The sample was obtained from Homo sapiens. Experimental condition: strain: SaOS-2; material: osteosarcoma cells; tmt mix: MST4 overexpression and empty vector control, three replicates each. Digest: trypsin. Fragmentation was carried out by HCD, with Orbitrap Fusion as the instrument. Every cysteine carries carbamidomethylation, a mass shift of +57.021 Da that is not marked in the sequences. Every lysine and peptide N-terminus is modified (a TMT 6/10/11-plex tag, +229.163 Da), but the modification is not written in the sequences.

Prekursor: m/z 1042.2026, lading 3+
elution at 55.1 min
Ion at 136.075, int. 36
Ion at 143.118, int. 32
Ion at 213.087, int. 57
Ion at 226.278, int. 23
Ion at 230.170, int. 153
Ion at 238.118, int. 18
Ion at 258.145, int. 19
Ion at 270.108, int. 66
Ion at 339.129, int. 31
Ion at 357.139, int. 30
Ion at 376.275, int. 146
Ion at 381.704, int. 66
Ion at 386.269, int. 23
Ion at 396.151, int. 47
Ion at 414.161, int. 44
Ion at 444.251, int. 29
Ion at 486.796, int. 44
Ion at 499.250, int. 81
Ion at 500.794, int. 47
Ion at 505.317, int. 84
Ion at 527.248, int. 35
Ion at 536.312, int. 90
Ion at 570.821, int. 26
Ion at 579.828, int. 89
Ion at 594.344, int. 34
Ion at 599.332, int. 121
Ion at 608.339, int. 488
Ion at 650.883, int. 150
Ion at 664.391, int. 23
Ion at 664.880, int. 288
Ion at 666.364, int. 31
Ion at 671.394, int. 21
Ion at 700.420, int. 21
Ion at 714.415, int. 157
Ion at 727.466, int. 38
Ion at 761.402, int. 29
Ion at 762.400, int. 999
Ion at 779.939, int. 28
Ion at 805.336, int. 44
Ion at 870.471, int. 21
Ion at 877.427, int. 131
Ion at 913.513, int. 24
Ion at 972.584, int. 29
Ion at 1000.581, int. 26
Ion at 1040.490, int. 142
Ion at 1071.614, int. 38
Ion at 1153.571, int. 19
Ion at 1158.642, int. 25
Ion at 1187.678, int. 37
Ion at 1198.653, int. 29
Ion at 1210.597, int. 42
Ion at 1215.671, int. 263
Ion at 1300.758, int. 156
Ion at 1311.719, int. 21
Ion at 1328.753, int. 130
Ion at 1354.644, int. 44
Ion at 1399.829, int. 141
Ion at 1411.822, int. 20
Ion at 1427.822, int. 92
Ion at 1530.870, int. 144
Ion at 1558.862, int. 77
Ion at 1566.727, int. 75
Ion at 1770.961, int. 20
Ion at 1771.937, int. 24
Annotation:
* 376.275 = y(1) +K
* 505.317 = y(2) +E
* 762.400 = y(4) +PC
* 381.704 = y(4)++
* 877.427 = y(5) +D
* 1040.490 = y(6) +Y
* 1153.571 = y(7) +I
* 1210.597 = y(8) +G
* 1354.644 = y(10) +GS
* 1566.727 = y(12) +PD
* 386.269 = b(1) +R
* 727.466 = b(4) +VLE
* 444.251 = b(5)++ +C
* 1000.581 = b(6) +L
* 500.794 = b(6)++
* 1071.614 = b(7) +A
* 536.312 = b(7)++
* 1158.642 = b(8) +S
* 579.828 = b(8)++
* 1215.671 = b(9) +G
* 608.339 = b(9)++
* 1328.753 = b(10) +I
* 664.880 = b(10)++
* 1427.822 = b(11) +V
* 714.415 = b(11)++
* 1558.862 = b(12) +M
* 779.939 = b(12)++
* 870.471 = b(5)-NH3
* 570.821 = b(8)-H2O++
* 1198.653 = b(9)-NH3
* 599.332 = b(9)-H2O++
* 1311.719 = b(10)-NH3
* 972.584 = a(6)
* 1187.678 = a(9)
* 1300.758 = a(10)
* 1399.829 = a(11)
* 1530.870 = a(12)
* 213.087 = PD internal
* 258.145 = SGI internal
* 270.108 = PDG internal
* 357.139 = PDGS internal
* 414.161 = PDGSG internal
* 527.248 = PDGSGI internal
* 136.075 = immonium Y
* 230.170 = intact tag
Interpretation: RVLECLASGIVMPDGSGIYDPCEK (firm, 99%)
PTMs: only the fixed ones; Calculated monoisotopic mass: 3123.5809 Da; Error: +1.6 ppm; Share of listed intensity explained: 87%; Bond coverage: 18 of 23; Organism: Homo sapiens; Precursor neutral mass: 3123.586 Da